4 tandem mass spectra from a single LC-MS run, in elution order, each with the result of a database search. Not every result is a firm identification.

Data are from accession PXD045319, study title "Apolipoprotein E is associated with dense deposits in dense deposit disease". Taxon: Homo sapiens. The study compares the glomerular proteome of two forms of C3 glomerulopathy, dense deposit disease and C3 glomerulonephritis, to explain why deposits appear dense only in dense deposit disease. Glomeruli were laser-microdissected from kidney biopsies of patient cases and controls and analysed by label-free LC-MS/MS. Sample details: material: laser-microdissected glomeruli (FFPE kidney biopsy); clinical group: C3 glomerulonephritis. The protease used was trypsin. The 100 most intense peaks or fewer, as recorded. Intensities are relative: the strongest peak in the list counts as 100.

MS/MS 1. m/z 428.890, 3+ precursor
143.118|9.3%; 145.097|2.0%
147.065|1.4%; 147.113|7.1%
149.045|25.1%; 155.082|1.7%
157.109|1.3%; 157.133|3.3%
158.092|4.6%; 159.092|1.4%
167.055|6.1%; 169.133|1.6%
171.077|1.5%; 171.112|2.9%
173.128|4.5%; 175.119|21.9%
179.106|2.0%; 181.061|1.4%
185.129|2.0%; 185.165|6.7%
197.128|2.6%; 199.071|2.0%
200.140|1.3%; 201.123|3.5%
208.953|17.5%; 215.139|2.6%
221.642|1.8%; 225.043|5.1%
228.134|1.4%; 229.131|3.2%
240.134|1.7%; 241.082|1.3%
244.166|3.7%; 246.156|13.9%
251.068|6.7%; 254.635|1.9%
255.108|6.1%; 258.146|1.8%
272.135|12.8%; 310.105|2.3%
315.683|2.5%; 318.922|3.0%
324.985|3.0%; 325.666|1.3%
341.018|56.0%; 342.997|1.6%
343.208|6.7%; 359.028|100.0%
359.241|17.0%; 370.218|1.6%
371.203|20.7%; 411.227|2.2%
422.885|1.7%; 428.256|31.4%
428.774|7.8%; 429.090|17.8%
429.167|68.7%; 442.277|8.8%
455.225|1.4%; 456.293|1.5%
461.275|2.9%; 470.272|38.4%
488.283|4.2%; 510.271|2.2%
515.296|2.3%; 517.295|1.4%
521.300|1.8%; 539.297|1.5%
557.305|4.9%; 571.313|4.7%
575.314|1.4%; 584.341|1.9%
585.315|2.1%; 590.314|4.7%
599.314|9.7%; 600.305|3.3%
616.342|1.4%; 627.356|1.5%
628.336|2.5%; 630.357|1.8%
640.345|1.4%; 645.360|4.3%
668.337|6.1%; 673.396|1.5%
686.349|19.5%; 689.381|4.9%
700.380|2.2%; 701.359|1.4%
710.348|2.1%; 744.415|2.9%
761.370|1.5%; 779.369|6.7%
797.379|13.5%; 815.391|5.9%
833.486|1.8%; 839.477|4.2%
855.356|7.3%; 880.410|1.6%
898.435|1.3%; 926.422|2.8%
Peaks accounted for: [(157.109, "y1-H2O"), (158.092, "y1-NH3"), (175.119, "y1"), (229.131, "y2-NH3"), (246.156, "y2"), (255.108, "b2-NH3"), (272.135, "b2"), (343.208, "a3"), (359.241, "y3"), (371.203, "b3"), (422.885, "p-H2O 3+"), (442.277, "a4"), (470.272, "b4"), (488.283, "y4"), (539.297, "y5-H2O"), (557.305, "y5"), (585.315, "y10 2+"), (599.314, "b5"), (668.337, "y6-H2O"), (686.349, "y6"), (710.348, "b6-H2O"), (779.369, "b7-H2O"), (797.379, "b7"), (815.391, "y7"), (926.422, "b8")]
Candidates:
- DRVVEES[-18.0106]ELAR [0.75]
- DRVVEE[-18.0106]SELAR [0.15]
Localization is not certain.
Observed mass: 1283.648 Da

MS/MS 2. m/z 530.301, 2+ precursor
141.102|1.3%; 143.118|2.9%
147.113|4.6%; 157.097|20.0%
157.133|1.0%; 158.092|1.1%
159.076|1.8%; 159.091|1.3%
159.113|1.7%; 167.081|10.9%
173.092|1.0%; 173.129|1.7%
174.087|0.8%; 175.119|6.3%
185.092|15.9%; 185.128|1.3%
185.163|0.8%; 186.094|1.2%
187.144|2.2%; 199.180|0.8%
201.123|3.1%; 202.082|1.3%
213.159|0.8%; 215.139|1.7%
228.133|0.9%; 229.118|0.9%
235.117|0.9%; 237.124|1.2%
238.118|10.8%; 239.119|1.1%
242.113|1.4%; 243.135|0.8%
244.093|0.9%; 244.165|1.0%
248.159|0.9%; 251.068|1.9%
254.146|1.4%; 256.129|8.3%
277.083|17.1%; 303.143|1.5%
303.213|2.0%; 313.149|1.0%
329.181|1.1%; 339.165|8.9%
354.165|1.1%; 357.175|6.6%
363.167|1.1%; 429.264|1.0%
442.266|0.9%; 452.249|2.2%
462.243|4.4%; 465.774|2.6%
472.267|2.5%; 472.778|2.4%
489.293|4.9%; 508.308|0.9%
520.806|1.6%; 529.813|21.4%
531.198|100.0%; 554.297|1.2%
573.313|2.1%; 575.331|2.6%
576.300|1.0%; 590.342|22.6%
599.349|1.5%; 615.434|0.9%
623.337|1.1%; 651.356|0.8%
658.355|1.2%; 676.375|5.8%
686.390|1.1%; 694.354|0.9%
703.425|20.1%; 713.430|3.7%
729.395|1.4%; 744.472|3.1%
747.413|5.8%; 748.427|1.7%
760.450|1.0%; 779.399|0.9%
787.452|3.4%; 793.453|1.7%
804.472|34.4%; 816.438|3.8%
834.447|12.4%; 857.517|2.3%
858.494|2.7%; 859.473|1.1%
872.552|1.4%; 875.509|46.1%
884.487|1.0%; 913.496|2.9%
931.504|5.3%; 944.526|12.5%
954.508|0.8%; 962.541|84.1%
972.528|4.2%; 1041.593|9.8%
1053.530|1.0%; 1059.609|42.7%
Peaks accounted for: [(147.113, "y1"), (157.097, "a2"), (159.076, "int(SA)"), (159.091, "Imm-W"), (167.081, "b2-H2O"), (173.092, "int(AT)"), (185.092, "b2"), (186.094, "b2 isotope"), (187.144, "int(TI-CO)"), (215.139, "int(TI)"), (228.133, "a3"), (238.118, "b3-H2O"), (239.119, "b3-H2O isotope"), (256.129, "b3"), (303.213, "y2"), (329.181, "a4"), (339.165, "b4-H2O"), (357.175, "b4"), (452.249, "b5-H2O"), (472.267, "y3-NH3"), (489.293, "y3"), (573.313, "y4-NH3"), (590.342, "y4"), (703.425, "y5"), (787.452, "y6-NH3"), (804.472, "y6"), (875.509, "y7"), (913.496, "b8"), (944.526, "y8-H2O"), (962.541, "y8")]
Candidates:
- PSATITWRK [0.99]
Share of listed intensity explained: 51% | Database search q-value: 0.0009 | Observed mass: 1058.587 Da | Peptide ends: one end was not made by the enzyme

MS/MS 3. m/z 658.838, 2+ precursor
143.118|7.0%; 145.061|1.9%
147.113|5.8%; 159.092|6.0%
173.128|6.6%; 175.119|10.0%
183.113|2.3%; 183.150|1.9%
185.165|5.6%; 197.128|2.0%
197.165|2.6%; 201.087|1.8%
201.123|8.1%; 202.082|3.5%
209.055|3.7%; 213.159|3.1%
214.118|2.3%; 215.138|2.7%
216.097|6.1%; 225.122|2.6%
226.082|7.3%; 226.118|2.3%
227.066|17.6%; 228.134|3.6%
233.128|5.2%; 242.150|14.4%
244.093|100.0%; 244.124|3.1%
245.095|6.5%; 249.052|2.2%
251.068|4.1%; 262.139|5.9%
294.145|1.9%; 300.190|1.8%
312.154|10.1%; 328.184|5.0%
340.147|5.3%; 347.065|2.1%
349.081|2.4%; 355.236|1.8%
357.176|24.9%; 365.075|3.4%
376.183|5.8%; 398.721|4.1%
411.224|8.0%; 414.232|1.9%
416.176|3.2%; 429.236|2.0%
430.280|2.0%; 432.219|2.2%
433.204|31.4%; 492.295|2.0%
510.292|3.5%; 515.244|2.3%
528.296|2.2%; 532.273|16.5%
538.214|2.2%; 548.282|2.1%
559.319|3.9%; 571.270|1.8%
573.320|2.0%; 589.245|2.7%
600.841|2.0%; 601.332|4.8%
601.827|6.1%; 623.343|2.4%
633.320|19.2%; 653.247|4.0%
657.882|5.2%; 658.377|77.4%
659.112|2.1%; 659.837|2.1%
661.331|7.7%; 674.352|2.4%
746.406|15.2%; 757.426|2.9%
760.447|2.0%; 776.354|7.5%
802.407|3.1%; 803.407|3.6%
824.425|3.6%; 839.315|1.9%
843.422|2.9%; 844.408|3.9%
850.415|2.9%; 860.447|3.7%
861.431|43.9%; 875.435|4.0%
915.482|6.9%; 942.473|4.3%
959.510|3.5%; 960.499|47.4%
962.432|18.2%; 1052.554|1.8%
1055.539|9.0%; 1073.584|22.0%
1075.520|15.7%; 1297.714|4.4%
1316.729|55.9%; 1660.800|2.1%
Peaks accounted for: [(147.113, "y1"), (173.128, "int(TV-CO)"), (183.113, "int(TV-H2O)"), (185.165, "int(IV-CO)"), (197.128, "int(LT-H2O)"), (201.123, "int(TV)"), (213.159, "int(IV)"), (215.138, "int(LT)"), (216.097, "a2"), (226.082, "b2-H2O"), (227.066, "b2-NH3"), (242.150, "int(QI)"), (244.093, "b2"), (245.095, "b2 isotope"), (262.139, "y2"), (328.184, "int(IVD)"), (340.147, "b3-NH3"), (357.176, "b3"), (376.183, "y3"), (416.176, "y4-NH3"), (429.236, "int(VDLT)"), (433.204, "y4"), (515.244, "y5-NH3"), (528.296, "y10-H2O 2+"), (532.273, "y5"), (571.270, "b5"), (633.320, "y6"), (746.406, "y7"), (843.422, "y8-H2O"), (844.408, "y8-NH3"), (861.431, "y8"), (960.499, "y9"), (1055.539, "b10"), (1073.584, "y10")]
Candidates:
- DQIVDLTVGNN[+0.9840]K [0.98]
Share of listed intensity explained: 54% | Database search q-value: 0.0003 | Observed mass: 1315.661 Da

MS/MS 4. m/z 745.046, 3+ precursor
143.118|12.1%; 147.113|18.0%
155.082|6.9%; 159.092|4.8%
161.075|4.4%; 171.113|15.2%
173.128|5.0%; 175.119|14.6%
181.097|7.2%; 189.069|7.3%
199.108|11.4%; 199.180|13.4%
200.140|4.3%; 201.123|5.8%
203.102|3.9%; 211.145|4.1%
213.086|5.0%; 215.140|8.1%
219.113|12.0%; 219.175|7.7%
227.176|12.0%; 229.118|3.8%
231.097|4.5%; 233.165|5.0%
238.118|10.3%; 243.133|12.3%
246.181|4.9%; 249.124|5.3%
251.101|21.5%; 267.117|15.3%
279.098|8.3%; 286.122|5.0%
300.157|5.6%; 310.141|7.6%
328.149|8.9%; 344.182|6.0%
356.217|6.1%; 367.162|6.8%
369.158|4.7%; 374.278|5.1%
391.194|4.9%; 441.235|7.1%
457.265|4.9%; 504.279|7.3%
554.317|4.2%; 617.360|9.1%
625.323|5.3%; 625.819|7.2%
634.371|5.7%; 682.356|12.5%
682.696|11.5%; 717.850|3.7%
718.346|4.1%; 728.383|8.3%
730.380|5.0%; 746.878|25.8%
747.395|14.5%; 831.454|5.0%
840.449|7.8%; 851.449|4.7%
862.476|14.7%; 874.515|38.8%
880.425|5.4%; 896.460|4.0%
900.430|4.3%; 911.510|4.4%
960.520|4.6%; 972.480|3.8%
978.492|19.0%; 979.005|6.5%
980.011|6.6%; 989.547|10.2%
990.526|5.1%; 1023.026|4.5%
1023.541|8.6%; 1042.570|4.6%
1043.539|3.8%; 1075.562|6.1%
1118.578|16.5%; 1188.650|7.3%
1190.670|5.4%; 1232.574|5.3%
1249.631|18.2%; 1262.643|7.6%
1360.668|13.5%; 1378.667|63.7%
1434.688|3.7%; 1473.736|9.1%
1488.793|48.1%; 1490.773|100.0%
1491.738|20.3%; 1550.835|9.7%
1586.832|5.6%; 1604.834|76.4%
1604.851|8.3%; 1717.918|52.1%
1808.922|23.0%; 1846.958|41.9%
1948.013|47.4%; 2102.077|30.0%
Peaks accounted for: [(147.113, "y1"), (155.082, "int(GP)"), (159.092, "Imm-W"), (161.075, "a2"), (171.113, "int(PT-CO)"), (181.097, "int(PT-H2O)"), (189.069, "b2"), (199.108, "int(PT)"), (199.180, "int(LL-CO)"), (200.140, "int(K[+14.0157]G)"), (203.102, "int(TE-CO)"), (213.086, "int(TE-H2O)"), (215.140, "int(EL-CO)"), (227.176, "int(LL)"), (231.097, "int(TE)"), (243.133, "int(EL)"), (246.181, "y2"), (286.122, "b3"), (310.141, "int(PTE-H2O)"), (328.149, "int(PTE)"), (344.182, "int(TEL)"), (356.217, "int(ELL)"), (369.158, "b4-H2O"), (374.278, "y3"), (441.235, "int(PTEL)"), (457.265, "int(TELL)"), (554.317, "int(PTELL)"), (625.323, "y10 2+"), (625.819, "y10 2+ isotope"), (682.356, "y17 3+"), (682.696, "y17 3+ isotope"), (874.515, "y7"), (989.547, "y8"), (1023.026, "y17 2+"), (1118.578, "y9"), (1249.631, "y10"), (1360.668, "y11-H2O"), (1378.667, "y11"), (1473.736, "y12-H2O"), (1491.738, "y12"), (1586.832, "y13-H2O"), (1604.834, "y13"), (1717.918, "y14"), (1846.958, "y15"), (1948.013, "y16"), (2102.077, "y18")]
Candidates:
- MGPTELLIEMEDWK[+14.0157]GDKVK [0.75]
- MGPTELLIEMEDWKGD[+14.0157]KVK [0.10]
Localization is not certain.
Observed mass: 2232.116 Da